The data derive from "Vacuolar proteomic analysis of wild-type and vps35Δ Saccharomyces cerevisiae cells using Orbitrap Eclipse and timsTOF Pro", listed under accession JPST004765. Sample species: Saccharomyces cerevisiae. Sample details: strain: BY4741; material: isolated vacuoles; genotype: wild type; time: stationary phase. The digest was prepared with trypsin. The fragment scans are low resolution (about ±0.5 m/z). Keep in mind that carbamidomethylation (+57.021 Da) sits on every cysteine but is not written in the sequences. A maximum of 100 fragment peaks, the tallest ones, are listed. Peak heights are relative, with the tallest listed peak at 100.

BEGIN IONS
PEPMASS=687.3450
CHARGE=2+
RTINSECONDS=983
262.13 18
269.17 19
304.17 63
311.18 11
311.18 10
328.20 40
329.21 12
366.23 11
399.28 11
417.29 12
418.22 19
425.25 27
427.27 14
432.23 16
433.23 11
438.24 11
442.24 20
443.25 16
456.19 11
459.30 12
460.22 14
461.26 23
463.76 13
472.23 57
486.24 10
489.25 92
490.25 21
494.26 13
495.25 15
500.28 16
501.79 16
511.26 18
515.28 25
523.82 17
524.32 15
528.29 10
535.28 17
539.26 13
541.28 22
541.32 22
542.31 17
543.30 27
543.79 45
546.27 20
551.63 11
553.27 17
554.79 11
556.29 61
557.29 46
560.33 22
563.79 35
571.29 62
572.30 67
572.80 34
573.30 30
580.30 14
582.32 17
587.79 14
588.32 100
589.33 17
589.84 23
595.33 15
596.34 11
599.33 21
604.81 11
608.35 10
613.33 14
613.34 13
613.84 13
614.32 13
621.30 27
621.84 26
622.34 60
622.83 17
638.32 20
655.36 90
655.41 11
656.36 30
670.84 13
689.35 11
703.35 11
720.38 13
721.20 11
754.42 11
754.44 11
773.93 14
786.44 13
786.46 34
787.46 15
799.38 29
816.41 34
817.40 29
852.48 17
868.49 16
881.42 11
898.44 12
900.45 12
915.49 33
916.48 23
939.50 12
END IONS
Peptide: GVM(+15.99)NAVNNVNNVI
Confidence: near certain, 98%
PTMs: oxidation on M3; Mass error: -1.1 ppm; Explained intensity: 31%; Cleavages seen: 6 of 12; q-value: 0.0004; Taxon: Saccharomyces cerevisiae; Specificity: one end was not made by the enzyme; Stretches of unproven order: G1-M3, N10-I13
What each peak is:
  304.17 b_3
  418.22 b_4
  442.24 y_4-17
  459.30 y_4
  461.26 a_5
  472.23 b_5-17
  489.25 b_5
  490.25 b_5 13C
  541.32 y_5-17
  571.29 b_6-17
  588.32 b_6
  589.33 b_6 13C
  655.41 y_6-17
  786.46 y_7
  787.46 y_7 13C
  799.38 b_8-17
  816.41 b_8
  868.49 y_8-17
  898.44 b_9-17
  915.49 b_9
  916.48 b_9 13C